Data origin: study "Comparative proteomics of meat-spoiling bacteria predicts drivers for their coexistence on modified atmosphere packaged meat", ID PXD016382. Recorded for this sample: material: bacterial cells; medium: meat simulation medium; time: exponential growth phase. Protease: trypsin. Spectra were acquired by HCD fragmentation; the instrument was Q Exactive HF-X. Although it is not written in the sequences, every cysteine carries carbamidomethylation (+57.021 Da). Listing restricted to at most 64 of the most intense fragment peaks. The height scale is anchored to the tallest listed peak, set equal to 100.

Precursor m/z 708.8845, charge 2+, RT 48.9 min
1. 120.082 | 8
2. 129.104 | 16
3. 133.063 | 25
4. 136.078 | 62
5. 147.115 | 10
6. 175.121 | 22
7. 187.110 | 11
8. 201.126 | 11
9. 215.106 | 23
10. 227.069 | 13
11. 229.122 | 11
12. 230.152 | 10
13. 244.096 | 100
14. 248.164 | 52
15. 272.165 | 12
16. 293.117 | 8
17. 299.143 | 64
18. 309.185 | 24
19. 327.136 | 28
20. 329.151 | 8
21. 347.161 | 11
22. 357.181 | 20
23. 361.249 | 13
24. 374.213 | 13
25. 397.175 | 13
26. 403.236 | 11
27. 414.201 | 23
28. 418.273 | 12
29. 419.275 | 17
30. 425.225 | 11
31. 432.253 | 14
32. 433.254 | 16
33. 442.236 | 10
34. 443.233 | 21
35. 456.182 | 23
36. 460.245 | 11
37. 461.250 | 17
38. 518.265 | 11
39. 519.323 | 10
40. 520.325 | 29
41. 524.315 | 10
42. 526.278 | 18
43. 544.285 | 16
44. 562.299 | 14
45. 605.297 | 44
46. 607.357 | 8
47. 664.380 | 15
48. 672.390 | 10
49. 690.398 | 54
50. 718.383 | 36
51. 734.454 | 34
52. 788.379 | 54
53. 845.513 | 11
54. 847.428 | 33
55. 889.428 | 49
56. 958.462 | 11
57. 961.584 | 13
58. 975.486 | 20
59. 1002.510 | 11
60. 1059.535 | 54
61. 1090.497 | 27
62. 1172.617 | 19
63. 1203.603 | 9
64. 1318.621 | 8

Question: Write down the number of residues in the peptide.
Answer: Residues: 11.

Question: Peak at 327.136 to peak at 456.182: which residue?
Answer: Subtraction gives 129.046, which matches the residue mass of glutamate (E) (129.043).

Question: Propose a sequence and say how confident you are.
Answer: YYEVQPIYITK
Confidence: confident, 99%
Lower-ranked matches: none

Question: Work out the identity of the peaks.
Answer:
129.104 → y_1-18
136.078 → Y immonium
147.115 → y_1
230.152 → y_2-18
248.164 → y_2
299.143 → a_2
327.136 → b_2
357.181 → internal-EVQ
361.249 → y_3
374.213 → internal-PIY
456.182 → b_3
524.315 → y_4
734.454 → y_6
961.584 → y_8
Likely also present: VDLDQEISDVER, charge 2, m/z 709.35; its peaks: y_1 175.121, b_2 215.106, y_3 403.236, y_4 518.265, y_5 605.297, y_6 718.383, y_7 847.428, y_8 975.486, y_10 1203.603, y_11 1318.621